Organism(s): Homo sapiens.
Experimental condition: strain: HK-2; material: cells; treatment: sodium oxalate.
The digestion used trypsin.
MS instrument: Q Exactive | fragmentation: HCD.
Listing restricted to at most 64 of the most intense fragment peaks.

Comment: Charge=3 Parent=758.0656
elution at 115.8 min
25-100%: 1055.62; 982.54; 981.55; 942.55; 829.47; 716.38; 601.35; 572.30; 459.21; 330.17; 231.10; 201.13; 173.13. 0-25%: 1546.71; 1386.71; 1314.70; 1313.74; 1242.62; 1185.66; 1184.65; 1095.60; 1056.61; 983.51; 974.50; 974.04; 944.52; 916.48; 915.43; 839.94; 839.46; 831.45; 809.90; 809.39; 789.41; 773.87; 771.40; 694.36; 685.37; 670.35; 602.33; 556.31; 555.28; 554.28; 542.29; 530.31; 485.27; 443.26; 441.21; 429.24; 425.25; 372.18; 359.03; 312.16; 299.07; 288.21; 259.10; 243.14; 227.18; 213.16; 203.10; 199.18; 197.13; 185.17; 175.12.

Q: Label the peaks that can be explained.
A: y1 +R 175.12; y2 +L 288.21; y4 +MH 556.31; y5 +N 670.35; y6 +T 771.40; y8 +PI 981.55; y9 +N 1095.60; y12 +GSF 1386.71; y13²⁺ +C(+57.02) 773.87; y14²⁺ +A 809.39; b2 +TE 231.10; b3 +V 330.17; b4 +V 429.24; b3-H2O 312.16; a2 203.10

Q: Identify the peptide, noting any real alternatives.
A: TEVVLLAC(+57.02)GSFNPITNMHLR, 99%
Likely interfering peptide: SLEELLLDANQLR, 2+, precursor 757.43. Ions: b2 201.13; b4 459.21; y4 530.31; b5 572.30; y5 601.35; y6 716.38; y7 829.47; y8 942.55